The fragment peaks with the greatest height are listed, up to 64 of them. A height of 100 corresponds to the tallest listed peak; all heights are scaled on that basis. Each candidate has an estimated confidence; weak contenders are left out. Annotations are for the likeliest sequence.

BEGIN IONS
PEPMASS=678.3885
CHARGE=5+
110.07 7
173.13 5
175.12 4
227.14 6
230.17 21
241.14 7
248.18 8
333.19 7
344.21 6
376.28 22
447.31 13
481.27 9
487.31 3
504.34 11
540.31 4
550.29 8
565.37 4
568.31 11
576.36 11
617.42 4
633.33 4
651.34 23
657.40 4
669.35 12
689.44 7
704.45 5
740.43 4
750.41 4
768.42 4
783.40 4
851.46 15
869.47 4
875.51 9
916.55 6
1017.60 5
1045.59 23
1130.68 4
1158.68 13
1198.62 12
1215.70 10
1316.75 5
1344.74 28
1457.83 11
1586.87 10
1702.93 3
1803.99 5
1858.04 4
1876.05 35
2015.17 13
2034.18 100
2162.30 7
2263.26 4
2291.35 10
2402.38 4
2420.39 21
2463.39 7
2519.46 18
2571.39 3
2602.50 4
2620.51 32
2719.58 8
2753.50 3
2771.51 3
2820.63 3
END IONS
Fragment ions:
376.28,y1
504.34,y2
617.42,y3
704.45,y4
2162.30,y13
2291.35,y14
2420.39,y15
2519.46,y16
2620.51,y17
2719.58,y18
2820.63,y19
344.21,b1
481.27,b2
241.14,b2^2+
568.31,b3
669.35,b4
768.42,b5
869.47,b6
2571.39,b17
2771.51,b19
487.31,y2-17
2402.38,y15-18
2602.50,y17-18
550.29,b3-18
651.34,b4-18
750.41,b5-18
851.46,b6-18
2753.50,b19-18
540.31,a3
740.43,a5
110.07,H immonium
230.17,cleaved tag
ID: [TMT6plex]-NHSTVTVEEAK[TMT6plex]AEK[TMT6plex]ETELSLQK[TMT6plex] [0.99]
Modified residues: a TMT 6/10/11-plex tag on the N-terminus, a TMT 6/10/11-plex tag on K11, a TMT 6/10/11-plex tag on K14 and a TMT 6/10/11-plex tag on K22
Elemental formula: C136[13C]16H255N33[15N]4O48
Monoisotopic mass: 3386.9068 Da
Mass error: -0.2 ppm
Cleavages seen: 14 of 21
Protein's organism: Homo sapiens
Stretches of unproven order: A10-E17

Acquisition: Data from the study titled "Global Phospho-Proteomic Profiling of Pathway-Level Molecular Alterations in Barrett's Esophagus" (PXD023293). The material is from Homo sapiens. The sample: material: esophageal biopsy; multiplexed: Barrett's esophagus, paired adjacent normal and non-Barrett's control biopsies. The digesting enzyme was trypsin. Note that the instrument was Q Exactive HF-X. Where isotope peaks gave a fragment's charge, it was converted to its singly charged m/z.